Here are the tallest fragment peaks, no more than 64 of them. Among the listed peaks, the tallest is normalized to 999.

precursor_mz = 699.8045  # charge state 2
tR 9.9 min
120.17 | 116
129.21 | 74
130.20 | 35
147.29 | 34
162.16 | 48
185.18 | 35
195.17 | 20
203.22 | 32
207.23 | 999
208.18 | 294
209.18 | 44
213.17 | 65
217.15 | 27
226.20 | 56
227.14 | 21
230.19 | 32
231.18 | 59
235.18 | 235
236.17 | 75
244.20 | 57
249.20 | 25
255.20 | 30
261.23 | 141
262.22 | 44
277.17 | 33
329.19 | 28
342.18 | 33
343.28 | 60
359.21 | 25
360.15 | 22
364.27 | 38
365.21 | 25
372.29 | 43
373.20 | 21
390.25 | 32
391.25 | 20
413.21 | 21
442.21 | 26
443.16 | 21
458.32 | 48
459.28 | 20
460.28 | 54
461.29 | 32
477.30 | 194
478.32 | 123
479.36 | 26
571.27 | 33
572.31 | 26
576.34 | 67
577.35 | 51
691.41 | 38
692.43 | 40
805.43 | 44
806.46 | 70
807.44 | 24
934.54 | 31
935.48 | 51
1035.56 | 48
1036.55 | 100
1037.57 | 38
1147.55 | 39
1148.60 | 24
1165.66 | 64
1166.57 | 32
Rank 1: SFETENDVSENK
Match confidence: 0.99
Precursor mass error: -0.2 ppm | Backbone bonds with an ion: 7 of 11 | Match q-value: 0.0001 | From protein: Tetratricopeptide repeat protein 14 homolog isoform X1 (LOC726093, A0A7M7IQK5) | Protein positions: 437-448 | Organism: Apis mellifera | Order taken from the database: S1-F2, E5-V8
Fragment assignments: immonium F (120.17), y1-H2O (129.21), y1 (147.29), a2 (207.23), b2-H2O (217.15), b2 (235.18), y2-NH3 (244.20), y2 (261.23), b3 (364.27), y3-H2O (372.29), y3 (390.25), y4-NH3 (460.28), y4 (477.30), y8 (934.54), y9 (1035.56), y10-NH3 (1147.55), y10-NH3 isotope (1148.60)

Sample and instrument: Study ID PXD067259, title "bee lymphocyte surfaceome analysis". In terms of species, the sample is from Apis mellifera. The sample: material: hemocytes; extract: cell-surface tryptic shaving peptides. Digestion: trypsin. Data were collected with HCD fragmentation on Orbitrap Exploris 240. MS2 resolution: low (0.5 m/z tolerance).